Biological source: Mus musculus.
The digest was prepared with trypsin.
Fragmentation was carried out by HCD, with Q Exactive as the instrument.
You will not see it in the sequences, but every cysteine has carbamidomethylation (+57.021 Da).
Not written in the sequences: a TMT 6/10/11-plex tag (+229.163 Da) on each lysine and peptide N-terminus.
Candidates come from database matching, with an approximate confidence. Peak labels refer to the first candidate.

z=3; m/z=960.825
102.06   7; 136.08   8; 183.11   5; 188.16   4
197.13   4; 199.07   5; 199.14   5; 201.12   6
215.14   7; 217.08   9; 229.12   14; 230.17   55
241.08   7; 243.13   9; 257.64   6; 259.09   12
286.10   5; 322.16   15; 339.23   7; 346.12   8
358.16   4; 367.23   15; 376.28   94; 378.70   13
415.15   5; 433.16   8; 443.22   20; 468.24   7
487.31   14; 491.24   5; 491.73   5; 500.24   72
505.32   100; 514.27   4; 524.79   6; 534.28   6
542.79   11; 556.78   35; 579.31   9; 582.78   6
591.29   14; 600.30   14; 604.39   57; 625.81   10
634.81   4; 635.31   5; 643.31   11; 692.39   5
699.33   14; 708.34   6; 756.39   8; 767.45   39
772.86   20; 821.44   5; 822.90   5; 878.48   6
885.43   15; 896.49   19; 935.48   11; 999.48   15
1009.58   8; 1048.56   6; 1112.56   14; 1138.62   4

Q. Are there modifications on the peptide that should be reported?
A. Yes; oxidation on M2.

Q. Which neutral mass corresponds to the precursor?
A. Multiplying (m/z − 1.00728) by 3 gives a neutral mass of 2879.453 Da.

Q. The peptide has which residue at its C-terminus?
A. That is lysine (K).

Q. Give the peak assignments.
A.
376.28	y1
505.32	y2
604.39	y3
767.45	y4
896.49	y5
1009.58	y6
1138.62	y7
367.23	b1
514.27	b2
257.64	b2++
643.31	b3
322.16	b3++
756.39	b4
378.70	b4++
885.43	b5
443.22	b5++
999.48	b6
500.24	b6++
1112.56	b7
556.78	b7++
600.30	b8++
708.34	b10++
772.86	b11++
487.31	y2-H2O
878.48	y5-H2O
579.31	b3-CH4SO
692.39	b4-CH4SO
821.44	b5-CH4SO
935.48	b6-CH4SO
491.24	b6-H2O++
491.73	b6-NH3++
1048.56	b7-CH4SO
591.29	b8-H2O++
634.81	b9-H2O++
699.33	b10-H2O++
339.23	a1
183.11	internal-IS-H2O
199.07	internal-SE-H2O
199.14	internal-VV
201.12	internal-IS
215.14	internal-EL-CO
217.08	internal-SE
229.12	internal-EV
241.08	internal-EE-H2O
243.13	internal-EL
259.09	internal-EE
346.12	internal-SEE
358.16	internal-EEV
433.16	internal-SSEE
102.06	E immonium
136.08	Y immonium
230.17	whole tag
635.31	b9-H2O++ 13C

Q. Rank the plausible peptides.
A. HM(+15.99)ELENISSEEVVELEYVEK [confident]